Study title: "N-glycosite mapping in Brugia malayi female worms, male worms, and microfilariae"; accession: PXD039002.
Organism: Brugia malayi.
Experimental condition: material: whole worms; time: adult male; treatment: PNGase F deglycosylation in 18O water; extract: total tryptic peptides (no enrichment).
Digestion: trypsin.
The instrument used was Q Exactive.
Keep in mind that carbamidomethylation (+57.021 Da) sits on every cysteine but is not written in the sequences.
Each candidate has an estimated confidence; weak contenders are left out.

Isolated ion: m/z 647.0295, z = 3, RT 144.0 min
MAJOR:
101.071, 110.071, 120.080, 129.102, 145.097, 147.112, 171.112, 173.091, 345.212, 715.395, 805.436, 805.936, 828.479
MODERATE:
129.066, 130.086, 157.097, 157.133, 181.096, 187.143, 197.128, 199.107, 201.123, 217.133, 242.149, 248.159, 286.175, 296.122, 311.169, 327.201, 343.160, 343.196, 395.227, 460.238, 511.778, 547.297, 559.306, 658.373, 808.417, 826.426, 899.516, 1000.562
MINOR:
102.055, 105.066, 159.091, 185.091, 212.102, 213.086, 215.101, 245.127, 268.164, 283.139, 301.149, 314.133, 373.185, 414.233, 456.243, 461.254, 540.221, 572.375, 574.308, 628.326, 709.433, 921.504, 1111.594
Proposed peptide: TAIGAVDPTLTAIGVVDPTK 0.99
Formula: C86H147N21O29 | Monoisotopic mass: 1938.0674 Da | Explained intensity: 69% | Bonds covered: 16 of 19 | Residues the ladder does not order: T1-A2, V6-D7, P8-T9
Explained peaks: int. GA-CO (101.071); int. GA (129.066); y1-H2O (129.102); y1-NH3 (130.086); a2 (145.097); y1 (147.112); int. GV (157.097); int. IG (171.112); b2 (173.091); int. PT-H2O (181.096); int. DP-CO (185.091); int. PT (199.107); int. DP (213.086); int. VD (215.101); int. AIG (242.149); y2 (248.159); b3-H2O (268.164); b3 (286.175); int. DPT-H2O (296.122); int. DPT (314.133); y3-H2O (327.201); int. GAVD (343.160); b4 (343.196); y3 (345.212); b5 (414.233); y4 (460.238); y5 (559.306); b7 (628.326); y6 (658.373); y7 (715.395); b9-H2O (808.417); b9 (826.426); y8 (828.479); y9 (899.516); b10-H2O (921.504); y10 (1000.562); b12 (1111.594)